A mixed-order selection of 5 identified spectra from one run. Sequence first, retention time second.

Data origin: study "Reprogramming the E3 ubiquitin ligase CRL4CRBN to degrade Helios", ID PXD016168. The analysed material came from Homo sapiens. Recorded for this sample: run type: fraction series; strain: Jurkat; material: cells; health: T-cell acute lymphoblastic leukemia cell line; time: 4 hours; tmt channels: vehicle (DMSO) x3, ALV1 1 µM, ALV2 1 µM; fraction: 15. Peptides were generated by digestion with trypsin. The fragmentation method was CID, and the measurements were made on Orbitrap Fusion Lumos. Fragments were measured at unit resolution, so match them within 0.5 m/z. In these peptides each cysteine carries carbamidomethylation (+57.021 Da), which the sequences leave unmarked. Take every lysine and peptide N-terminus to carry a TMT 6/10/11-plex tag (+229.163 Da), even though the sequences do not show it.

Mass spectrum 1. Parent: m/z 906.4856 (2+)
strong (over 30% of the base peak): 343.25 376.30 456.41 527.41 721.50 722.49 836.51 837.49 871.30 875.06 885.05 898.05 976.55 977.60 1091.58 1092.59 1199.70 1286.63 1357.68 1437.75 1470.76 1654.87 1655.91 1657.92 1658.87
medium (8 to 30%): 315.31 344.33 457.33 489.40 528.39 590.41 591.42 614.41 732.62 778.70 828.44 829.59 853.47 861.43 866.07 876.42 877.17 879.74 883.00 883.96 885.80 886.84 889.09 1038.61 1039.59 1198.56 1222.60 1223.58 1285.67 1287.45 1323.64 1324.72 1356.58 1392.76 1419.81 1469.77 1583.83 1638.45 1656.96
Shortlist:
1. LLASCSDDMTLK [99%]
Fragment ions: a1 315.31, b1 343.25, y1 376.30, b2 456.41, b2 M+1 457.33, y2 489.40, b3 527.41, y3 590.41, b4 614.41, y4 721.50, y5 836.51, y5 M+1 837.49, b6 861.43, b7 976.55, y7 1038.61, b8 1091.58, y8 1198.56, b9 1222.60, y9 1285.67, b10 1323.64, y10 1356.58, y11 1469.77
tR = 123.7 min

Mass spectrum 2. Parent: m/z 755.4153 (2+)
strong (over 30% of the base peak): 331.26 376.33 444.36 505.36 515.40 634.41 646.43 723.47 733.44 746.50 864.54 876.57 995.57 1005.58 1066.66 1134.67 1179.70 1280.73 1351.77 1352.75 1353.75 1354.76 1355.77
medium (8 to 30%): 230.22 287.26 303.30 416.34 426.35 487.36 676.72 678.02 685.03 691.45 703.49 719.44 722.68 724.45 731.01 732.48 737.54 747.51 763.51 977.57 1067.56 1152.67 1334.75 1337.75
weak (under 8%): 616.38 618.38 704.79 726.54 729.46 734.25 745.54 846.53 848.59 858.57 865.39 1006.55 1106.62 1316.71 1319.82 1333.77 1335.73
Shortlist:
1. TLAMTEEEK [99%]
Fragment ions: a1 303.30, b1 331.26, y1 376.33, a2 416.34, b2-18 426.35, b2 444.36, a3 or y2-18 487.36, y2 505.36, b3 515.40, y3-18 616.38, a4 618.38, y3 634.41, b4 646.43, b5-18 729.46, y4-18 745.54, p-18(2+) 746.50, y4 763.51, y5-18 846.53, a6 848.59, b6-18 858.57, y5 864.54, y5 M+1 865.39, b6 876.57, y6-18 or a7 977.57, y6 995.57, b7 1005.58, b7 M+1 1006.55, y7 1066.66, y7 M+1 1067.56, a8 1106.62, b8 1134.67, y8 1179.70
tR = 55.0 min

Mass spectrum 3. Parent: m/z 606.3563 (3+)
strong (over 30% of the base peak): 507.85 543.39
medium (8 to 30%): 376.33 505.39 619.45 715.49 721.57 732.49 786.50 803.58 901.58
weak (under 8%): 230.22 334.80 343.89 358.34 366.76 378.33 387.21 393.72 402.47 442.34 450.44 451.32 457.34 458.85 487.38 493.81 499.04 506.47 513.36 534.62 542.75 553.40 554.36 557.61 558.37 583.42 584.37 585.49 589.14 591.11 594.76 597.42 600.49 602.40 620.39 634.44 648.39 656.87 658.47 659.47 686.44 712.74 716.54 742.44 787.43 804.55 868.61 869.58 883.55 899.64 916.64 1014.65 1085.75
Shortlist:
1. NLTQSQIALNEK [99%]
Fragment ions: y4(2+) 366.76, y1 376.33, y5(2+) 402.47, b6-18(2+) 442.34, b6(2+) 451.32, b2 457.34, y6(2+) 458.85, y2-18 487.38, b7-18(2+) 499.04, y2 505.39, y2 M+1 506.47, b7(2+) 507.85, b8(2+) 543.39, b3 558.37, y3-17 602.40, y3 619.45, y3 M+1 620.39, b10(2+) 656.87, a4 658.47, b4 686.44, y4-17 715.49, y4-17 M+1 716.54, b11(2+) 721.57, y4 732.49, y5-17 786.50, y5-17 M+1 787.43, y5 803.58, y5 M+1 804.55, b6-18 883.55, b6 901.58, y6 916.64, b7 1014.65, b8 1085.75
tR = 78.6 min

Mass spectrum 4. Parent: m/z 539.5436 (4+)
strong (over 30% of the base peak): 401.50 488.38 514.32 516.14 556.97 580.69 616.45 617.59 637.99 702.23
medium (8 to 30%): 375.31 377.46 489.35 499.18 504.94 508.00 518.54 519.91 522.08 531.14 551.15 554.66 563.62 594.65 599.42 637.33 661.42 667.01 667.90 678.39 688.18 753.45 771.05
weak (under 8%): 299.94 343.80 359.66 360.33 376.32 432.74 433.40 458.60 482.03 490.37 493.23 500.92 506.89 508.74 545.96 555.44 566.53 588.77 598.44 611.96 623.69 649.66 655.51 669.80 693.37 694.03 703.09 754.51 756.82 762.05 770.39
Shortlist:
1. KVDNDENEHQLSLR [99%]
Fragment ions: y3 375.31, y6(2+) 377.46, b3(2+) 401.50, y4 488.38, y4 M+1 489.35, y8(2+) 499.18, b9(3+) 514.32, b5(2+) 516.14, b10(3+) 556.97, y9(2+) 563.62, b6(2+) 580.69, b11(3+) 594.65, y5-18 598.44, y5-17 599.42, y5 616.45, b7(2+) 637.33, b13(3+) 661.42, b8(2+) 702.23, y6 753.45
tR = 26.6 min

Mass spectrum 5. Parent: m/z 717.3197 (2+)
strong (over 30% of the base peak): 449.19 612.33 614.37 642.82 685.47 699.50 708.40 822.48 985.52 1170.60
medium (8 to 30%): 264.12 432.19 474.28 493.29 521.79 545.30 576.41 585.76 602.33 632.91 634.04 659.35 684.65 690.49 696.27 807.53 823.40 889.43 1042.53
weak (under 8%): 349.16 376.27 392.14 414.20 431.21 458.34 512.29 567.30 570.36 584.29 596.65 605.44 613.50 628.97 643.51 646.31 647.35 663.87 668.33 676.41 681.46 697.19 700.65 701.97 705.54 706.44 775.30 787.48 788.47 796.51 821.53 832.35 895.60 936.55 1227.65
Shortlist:
1. GGGGSGGYYGQGGM [99%]
Fragment ions: y3 264.12, y4 392.14, y5-18 431.21, y5-17 432.19, y5 449.19, b4 458.34, b5 545.30, b6-18 584.29, b6 602.33, y6 612.33, y6 M+1 613.50, b7 659.35, p-18(2+) 708.40, y7 775.30, b8 822.48, b8 M+1 823.40, y8 832.35, y9 889.43, b9 985.52, b10 1042.53, b11 1170.60, b12 1227.65
tR = 36.8 min